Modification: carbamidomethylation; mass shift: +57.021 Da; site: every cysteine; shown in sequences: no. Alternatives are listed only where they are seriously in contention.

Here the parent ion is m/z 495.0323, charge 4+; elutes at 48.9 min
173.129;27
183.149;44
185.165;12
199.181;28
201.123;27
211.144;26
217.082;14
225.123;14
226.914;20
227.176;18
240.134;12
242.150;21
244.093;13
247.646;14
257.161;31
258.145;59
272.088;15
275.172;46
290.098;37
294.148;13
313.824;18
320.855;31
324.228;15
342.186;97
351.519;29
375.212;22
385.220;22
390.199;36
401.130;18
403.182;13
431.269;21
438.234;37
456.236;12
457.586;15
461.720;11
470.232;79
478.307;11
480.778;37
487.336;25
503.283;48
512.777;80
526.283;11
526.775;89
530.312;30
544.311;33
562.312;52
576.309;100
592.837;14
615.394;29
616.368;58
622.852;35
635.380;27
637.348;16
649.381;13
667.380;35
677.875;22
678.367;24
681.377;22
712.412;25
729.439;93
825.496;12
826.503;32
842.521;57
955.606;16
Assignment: IRDHM[+15.9949]RNIVPILLDQK (very strong)
Mods: oxidation on M5; Molecular formula: C86H149N27O24S; Monoisotopic mass: 1976.0990 Da; Precursor error: +0.6 ppm; Backbone bonds with an ion: 8 of 15; Protein: Sec1-like protein (O62547); Residues: 381-396
Peak assignments:
y2	275.17
y3	390.20
y4	503.28
y5	616.37
y7	826.50
b3	385.22
b7^2+	470.23
b7^3+	313.82
b8^2+	526.78
b8^3+	351.52
b9^2+	576.31
b11^2+	681.38
y2-H2O	257.16
y2-NH3	258.15
b7-NH3^2+	461.72
PIL internal	324.23

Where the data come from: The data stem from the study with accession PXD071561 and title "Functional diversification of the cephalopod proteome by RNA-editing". Biological source: Doryteuthis pealeii. The study examines how extensive ADAR-mediated RNA editing in the squid Doryteuthis pealeii diversifies its proteome. Recoded peptides were measured by quantitative proteomics, together with acetylation, ADP-ribosylation and ubiquitin enrichments and matching abundance runs, to assess effects on protein stability, localization, modifications and activity. Multi-protease digestion; acetyl-lysine, ADP-ribosylation remnant (snake venom phosphodiesterase) and ubiquitin remnant enrichments with matching abundance runs; LC-MS/MS on an Orbitrap Exploris 480. Digestion was done with trypsin. Setup: Orbitrap Exploris 480, HCD.